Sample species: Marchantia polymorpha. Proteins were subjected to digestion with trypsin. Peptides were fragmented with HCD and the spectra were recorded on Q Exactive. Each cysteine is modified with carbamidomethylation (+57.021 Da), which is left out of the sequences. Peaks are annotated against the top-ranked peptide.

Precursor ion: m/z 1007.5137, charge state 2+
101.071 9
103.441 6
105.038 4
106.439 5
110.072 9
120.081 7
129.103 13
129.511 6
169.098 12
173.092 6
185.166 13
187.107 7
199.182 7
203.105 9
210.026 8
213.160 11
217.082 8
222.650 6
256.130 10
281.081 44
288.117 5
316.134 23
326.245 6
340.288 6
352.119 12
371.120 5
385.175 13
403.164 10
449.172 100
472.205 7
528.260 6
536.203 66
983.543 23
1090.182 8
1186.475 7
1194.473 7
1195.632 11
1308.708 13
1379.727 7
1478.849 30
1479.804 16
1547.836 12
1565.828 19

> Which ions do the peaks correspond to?
449.17 y(4)
536.20 y(5)
281.08 y(2)
1478.85 b(14)
316.13 int(PAM[Oxidation])
983.54 b(9)
1565.83 b(15)
385.18 y(4)-CH4SO
1308.71 b(12)
185.17 a(2)
352.12 y(3)
1547.84 b(15)-H2O
169.10 int(PA)
1195.63 b(11)
213.16 b(2)
403.16 int(SPAM[Oxidation])
256.13 int(SPA)
217.08 y(2)-CH4SO
1379.73 b(13)
187.11 int(VS)
472.21 y(5)-CH4SO
326.25 b(3)

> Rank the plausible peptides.
IVLVSAREDPDLAVSPAM[Oxidation]D (99%)

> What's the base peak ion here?
m/z 449.172 is y(4): the last 4 residues (PAMD), charge 1+.

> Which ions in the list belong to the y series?
y2, y3, y4 and y5.

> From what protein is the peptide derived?
K Homology domain-containing protein (AXG93_392s1400, A0A176WRQ4), residues 120 to 138; the same sequence is also encoded elsewhere (other genes: 1).

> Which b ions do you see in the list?
b2, b3, b9, b11, b12, b13, b14 and b15.